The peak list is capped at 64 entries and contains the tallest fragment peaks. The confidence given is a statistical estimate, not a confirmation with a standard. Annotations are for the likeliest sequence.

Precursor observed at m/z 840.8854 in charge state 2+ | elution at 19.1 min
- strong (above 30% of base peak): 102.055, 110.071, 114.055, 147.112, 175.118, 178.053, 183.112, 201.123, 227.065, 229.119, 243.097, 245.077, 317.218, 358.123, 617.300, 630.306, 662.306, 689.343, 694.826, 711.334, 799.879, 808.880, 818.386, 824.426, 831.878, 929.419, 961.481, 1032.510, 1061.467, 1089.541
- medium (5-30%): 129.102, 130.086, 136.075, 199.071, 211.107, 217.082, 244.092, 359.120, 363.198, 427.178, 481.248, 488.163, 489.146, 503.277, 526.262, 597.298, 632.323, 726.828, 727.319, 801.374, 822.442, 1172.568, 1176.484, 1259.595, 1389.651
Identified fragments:
* 1089.541 = y(10)
* 961.481 = y(8)
* 824.426 = y(7)
* 808.880 = precursor-CH4SO++
* 711.334 = y(6)
* 102.055 = a(1)
* 201.123 = a(2)
* 662.306 = y(12)++
* 110.071 = imm(H)
* 831.878 = precursor-H2O++
* 630.306 = y(12)-CH4SO++
* 694.826 = y(13)-CH4SO++
* 175.118 = y(1)
* 1032.510 = y(9)
* 229.119 = b(2)
* 217.082 = int ES
* 526.262 = y(4)
* 597.298 = y(5)
* 363.198 = y(3)
* 211.107 = b(2)-H2O
* 726.828 = y(13)++
* 481.248 = y(8)++
* 427.178 = b(4)-H2O
* 199.071 = int ES-H2O
* 136.075 = imm(Y)
Call: EVESM(ox)GAHLNAYSTR (confidence 99%)
Modifications: oxidation on M5 | Molecular formula: C69H109N21O26S | Calculated monoisotopic mass: 1679.7573 Da | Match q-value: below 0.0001 | From protein: Cytochrome b-c1 complex subunit 1, mitochondrial (UQCRC1, P31930) | Protein positions: 112-126 | Species: Homo sapiens

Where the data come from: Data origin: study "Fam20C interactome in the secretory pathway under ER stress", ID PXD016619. In terms of species, the sample is from Homo sapiens. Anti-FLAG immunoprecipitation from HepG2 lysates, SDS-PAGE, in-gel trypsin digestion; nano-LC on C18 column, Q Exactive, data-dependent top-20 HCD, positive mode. Recorded for this sample: strain: HepG2; material: cells; genotype: FLAG-tagged Fam20C overexpression; extract: anti-FLAG immunoprecipitation, in-gel digest. Proteins were digested with trypsin. Instrument = Q Exactive; fragmentation = HCD.